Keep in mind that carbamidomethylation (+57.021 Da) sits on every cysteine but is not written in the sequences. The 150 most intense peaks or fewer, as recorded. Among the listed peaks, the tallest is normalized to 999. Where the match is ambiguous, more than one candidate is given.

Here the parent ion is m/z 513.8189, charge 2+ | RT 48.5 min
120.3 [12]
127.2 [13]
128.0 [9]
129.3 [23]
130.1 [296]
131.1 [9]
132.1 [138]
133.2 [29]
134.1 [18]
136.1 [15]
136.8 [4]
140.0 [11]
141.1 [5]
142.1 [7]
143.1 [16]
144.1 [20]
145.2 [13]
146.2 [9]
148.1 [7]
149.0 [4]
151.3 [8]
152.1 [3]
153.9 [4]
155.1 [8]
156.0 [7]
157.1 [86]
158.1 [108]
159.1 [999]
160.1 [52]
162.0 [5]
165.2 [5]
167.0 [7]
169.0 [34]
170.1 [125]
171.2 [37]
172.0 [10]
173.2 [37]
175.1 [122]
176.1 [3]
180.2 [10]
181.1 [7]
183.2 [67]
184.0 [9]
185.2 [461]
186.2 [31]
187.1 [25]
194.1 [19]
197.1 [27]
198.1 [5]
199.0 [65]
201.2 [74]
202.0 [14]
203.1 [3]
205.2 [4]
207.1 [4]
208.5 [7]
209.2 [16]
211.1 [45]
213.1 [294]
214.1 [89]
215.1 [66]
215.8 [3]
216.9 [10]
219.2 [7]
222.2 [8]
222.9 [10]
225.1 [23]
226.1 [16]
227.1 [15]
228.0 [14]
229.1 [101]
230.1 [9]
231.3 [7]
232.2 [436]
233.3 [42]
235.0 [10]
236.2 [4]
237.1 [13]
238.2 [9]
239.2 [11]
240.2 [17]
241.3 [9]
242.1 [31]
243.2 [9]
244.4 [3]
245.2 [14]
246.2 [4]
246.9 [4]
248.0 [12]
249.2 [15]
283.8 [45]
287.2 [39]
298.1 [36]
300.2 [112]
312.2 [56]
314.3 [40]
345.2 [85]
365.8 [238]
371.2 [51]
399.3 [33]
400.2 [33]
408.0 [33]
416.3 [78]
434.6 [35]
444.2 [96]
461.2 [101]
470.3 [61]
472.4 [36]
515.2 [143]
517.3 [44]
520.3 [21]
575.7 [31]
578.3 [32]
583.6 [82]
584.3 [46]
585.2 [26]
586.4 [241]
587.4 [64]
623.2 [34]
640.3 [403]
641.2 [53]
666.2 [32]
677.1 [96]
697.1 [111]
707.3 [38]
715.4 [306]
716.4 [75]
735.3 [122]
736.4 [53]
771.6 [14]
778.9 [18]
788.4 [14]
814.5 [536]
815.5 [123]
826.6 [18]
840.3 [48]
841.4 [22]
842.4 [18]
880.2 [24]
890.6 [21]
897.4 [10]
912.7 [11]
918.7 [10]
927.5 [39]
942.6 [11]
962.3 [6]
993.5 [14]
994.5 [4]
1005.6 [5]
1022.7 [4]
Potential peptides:
- VIVEAAVIGR (confidence 0.99)
Formula: C46H83N13O13
Theoretical neutral mass: 1025.6233 Da
Precursor error: -0.1 ppm
Backbone bonds with an ion: 8 of 9
Observed mass: 1025.623 Da
Order not shown by the fragments: none
Fragment matches: 157.1 [y1-H2O], 158.1 [y1-NH3], 175.1 [y1], 185.2 [a2], 213.1 [b2], 232.2 [y2], 312.2 [b3], 345.2 [y3], 444.2 [y4], 586.4 [y6], 587.4 [y6+i], 715.4 [y7], 716.4 [y7+i], 814.5 [y8], 815.5 [y8+i], 927.5 [y9]

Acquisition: Species of origin: Mycolicibacterium smegmatis. Sample conditions: material: whole cells; medium: Middlebrook 7H9; time: mid-exponential phase (OD600 0.8); genotype: wild type. Digested with trypsin. Analysis was carried out on Orbitrap Fusion. Fragment tolerance: 0.5 m/z.